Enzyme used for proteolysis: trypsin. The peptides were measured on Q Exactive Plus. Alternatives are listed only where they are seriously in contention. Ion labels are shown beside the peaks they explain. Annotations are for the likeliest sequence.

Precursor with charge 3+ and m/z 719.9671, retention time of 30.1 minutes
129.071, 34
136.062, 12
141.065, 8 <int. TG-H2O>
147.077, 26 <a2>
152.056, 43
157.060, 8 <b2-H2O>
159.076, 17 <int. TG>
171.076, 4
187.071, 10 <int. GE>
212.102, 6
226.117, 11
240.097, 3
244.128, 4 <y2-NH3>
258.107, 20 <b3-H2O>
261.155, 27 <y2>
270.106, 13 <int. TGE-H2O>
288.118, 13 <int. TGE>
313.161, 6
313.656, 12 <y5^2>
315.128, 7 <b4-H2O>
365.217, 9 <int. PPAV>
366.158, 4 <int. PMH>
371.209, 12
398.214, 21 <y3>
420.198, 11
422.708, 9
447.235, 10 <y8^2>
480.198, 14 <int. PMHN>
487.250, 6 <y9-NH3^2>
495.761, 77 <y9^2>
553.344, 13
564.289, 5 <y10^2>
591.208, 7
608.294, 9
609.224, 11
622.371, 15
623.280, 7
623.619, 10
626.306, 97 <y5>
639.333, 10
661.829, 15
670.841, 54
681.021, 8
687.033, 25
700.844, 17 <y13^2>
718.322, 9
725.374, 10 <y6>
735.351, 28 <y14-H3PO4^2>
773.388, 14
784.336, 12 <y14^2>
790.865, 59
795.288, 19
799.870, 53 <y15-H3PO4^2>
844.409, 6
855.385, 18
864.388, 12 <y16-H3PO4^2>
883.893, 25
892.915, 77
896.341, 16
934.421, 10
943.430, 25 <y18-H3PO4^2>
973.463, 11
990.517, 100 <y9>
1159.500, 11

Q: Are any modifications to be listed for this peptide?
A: Yes, report phosphorylation on S7.

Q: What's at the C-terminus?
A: Lysine (K)

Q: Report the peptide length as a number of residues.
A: 20 residues.

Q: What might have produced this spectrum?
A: SSTGEES(ph)GSEHPPAVPMHNK
Conf.: 90%
Alternatives: SSTGEESGS(ph)EHPPAVPMHNK (prob. 5%)
Too few site-determining ions to place the modification firmly.

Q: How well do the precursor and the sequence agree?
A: Error -1.8 ppm vs. calculated m/z 719.9684.